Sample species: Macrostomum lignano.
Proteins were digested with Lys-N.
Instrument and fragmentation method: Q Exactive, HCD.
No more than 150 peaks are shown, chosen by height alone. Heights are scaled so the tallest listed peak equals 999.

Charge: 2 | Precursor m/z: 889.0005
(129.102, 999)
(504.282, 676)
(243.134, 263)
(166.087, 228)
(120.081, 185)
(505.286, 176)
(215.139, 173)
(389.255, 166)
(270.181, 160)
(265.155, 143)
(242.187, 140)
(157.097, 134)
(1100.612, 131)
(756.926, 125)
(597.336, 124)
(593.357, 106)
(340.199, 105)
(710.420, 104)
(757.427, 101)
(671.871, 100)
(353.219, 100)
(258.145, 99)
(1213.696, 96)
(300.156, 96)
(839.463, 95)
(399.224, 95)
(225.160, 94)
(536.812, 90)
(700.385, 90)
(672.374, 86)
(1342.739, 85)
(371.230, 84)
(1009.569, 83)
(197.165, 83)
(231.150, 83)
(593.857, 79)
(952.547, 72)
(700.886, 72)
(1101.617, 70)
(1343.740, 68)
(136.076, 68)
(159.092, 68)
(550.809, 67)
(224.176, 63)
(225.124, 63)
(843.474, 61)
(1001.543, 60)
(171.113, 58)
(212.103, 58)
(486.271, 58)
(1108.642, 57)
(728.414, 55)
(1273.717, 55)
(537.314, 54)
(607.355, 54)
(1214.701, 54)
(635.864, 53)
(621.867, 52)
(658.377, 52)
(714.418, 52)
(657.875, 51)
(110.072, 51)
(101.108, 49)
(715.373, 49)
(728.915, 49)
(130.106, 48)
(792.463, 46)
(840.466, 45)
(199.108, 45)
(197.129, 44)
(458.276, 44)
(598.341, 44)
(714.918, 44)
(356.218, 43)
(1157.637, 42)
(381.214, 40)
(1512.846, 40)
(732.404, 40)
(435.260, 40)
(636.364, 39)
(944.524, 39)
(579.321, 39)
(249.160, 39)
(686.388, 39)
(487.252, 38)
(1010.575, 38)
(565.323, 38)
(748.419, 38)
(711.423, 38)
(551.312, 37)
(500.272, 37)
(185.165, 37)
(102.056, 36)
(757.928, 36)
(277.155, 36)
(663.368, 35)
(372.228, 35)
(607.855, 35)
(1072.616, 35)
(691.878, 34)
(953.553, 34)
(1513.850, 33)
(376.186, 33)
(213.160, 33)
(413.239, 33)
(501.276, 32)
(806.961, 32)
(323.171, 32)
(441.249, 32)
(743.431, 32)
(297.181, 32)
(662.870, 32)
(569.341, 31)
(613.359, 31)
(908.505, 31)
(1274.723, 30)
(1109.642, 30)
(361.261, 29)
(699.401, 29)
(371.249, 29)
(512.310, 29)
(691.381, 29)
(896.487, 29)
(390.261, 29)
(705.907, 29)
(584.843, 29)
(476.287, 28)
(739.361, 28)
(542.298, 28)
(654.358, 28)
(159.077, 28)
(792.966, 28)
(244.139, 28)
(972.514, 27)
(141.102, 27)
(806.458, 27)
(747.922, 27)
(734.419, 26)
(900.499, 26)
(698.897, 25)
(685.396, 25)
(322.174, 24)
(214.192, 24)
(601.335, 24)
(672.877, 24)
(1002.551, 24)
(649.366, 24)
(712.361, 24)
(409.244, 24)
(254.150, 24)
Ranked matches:
1. KLFDPNKTGVIELGVF 99%
Modified residues: none
Molecular formula: C84H133N19O23
Monoisotopic mass: 1775.9822 Da
Mass error: +2.4 ppm
Backbone bonds with an ion: 14 of 15
Source protein: EF-hand domain-containing protein (A0A1I8GCD0)
Location: 43-58
Species: Macrostomum lignano
Termini: one end was not made by the enzyme
Residues whose order the peaks leave open: K1-L2
Peaks accounted for:
a1+: 101.108
immonium E: 102.056
immonium F: 120.081
y1+: 166.087
a2+: 214.192
b2-H2O+: 224.176
b2-NH3+: 225.160
b2+: 242.187
internal-TGV: 258.145
y2+: 265.155
internal-GVI: 270.181
internal-ELG: 300.156
y3+: 322.174
internal-PNK: 340.199
internal-IEL: 356.218
a3+: 361.261
internal-TGVI: 371.230
b3-H2O+: 371.249
b3-NH3+: 372.228
internal-LFD: 376.186
b3+: 389.255
b3+ M+1: 390.261
internal-GVIE: 399.224
internal-IELG: 413.239
y4+: 435.260
internal-PNKT: 441.249
a4+: 476.287
b4-H2O+: 486.271
b4-NH3+: 487.252
b4+: 504.282
b4+ M+1: 505.286
b10-NH3++: 542.298
b10++: 550.809
b10++ M+1: 551.312
internal-PNKTGV: 597.336
internal-PNKTGV M+1: 598.341
b5+: 601.335
b11++: 607.355
b11++ M+1: 607.855
b12-H2O++: 662.870
b12-H2O++ M+1: 663.368
b12++: 671.871
b12++ M+1: 672.374
b12++ M+2: 672.877
b6+: 715.373
b13++: 728.414
b13++ M+1: 728.915
b14-H2O++: 747.922
b14-NH3++: 748.419
b14++: 756.926
b14++ M+1: 757.427
b14++ M+2: 757.928
b15++: 806.458
b15++ M+1: 806.961
b7+: 843.474
b8+: 944.524
b9+: 1001.543
b9+ M+1: 1002.551
a10+: 1072.616
b10+: 1100.612
b10+ M+1: 1101.617
b11+: 1213.696
b11+ M+1: 1214.701
y12+: 1273.717
y12+ M+1: 1274.723
b12+: 1342.739
b12+ M+1: 1343.740
b14+: 1512.846
b14+ M+1: 1513.850